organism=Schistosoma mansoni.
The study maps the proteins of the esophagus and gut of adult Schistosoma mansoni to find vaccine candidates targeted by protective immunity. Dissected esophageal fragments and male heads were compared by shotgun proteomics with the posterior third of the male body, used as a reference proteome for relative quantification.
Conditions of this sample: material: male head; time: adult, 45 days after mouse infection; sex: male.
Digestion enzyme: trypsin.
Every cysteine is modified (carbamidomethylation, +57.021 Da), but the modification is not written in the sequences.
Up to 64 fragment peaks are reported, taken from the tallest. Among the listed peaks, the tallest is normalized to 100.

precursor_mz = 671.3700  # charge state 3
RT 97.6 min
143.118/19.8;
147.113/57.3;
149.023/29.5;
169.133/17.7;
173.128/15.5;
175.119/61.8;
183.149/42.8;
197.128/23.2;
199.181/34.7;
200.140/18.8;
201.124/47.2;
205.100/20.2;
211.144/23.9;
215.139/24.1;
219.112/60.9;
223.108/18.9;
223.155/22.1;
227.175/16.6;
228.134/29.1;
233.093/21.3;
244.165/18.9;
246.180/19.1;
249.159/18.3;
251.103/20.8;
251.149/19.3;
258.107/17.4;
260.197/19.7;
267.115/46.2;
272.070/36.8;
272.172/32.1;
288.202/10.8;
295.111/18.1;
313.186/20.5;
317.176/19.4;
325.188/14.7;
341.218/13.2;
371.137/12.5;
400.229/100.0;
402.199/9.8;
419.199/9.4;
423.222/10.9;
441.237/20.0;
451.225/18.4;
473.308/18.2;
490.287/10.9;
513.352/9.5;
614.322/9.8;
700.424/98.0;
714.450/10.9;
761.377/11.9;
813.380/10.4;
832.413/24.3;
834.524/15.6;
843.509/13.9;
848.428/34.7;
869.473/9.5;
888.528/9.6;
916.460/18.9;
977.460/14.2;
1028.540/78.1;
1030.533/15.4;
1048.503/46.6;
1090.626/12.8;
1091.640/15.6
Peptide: PLSSNLLMKPVASSSVEPR, 90%
Modified residues: none
Calculated mass: 2011.0772 Da
Error: +5.4 ppm
Cleavages seen: 6 of 18
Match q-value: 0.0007
From protein: L-lactate dehydrogenase (G4VQZ4)
Organism: Schistosoma mansoni
Labelled peaks: 175.12 y_1, 183.15 a_2, 211.14 b_2, 272.17 y_2, 761.38 y_7, 832.41 y_8, 1028.54 y_10
Likely also present: YMAEFSVDPQR, 2+, precursor 671.81. Ions: 295.11 b_2, 400.23 y_3, 614.32 y_5, 848.43 y_7, 1048.50 y_9